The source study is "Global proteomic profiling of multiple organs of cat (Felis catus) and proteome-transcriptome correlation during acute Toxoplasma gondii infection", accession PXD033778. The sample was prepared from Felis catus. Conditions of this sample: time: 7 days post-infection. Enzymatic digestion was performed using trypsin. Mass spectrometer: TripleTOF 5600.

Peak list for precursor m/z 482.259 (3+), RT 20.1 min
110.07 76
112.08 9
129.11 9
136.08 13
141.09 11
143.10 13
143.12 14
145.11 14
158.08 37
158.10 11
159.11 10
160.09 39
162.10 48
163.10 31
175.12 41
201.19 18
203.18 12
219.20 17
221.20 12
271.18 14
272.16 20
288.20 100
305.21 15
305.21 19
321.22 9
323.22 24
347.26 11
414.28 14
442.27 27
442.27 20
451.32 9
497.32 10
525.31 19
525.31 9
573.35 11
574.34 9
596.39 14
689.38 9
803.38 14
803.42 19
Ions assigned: imm(H) 110.07 | y1 175.12 | y2-NH3 271.18 | b2²⁺ 272.16 | y2 288.20 | tag ion 305.21 | a1 414.28 | b1 442.27 | b2-H2O 525.31 | y5 573.35 | y7 803.38
Rank 1: [iTRAQ8plex]-HTVDDGLDIR 0.99
Modified residues: an iTRAQ 8-plex tag on the N-terminus; Calculated mass: 1443.7625 Da; Backbone bonds with an ion: 6 of 9; Protein match: TATA-binding protein interacting (TIP20) domain-containing protein (CAND1, A0ABI7XIP5); Residues: 1073-1082; Precursor neutral mass: 1443.755 Da; Order not fixed by the main ion series: G6-D8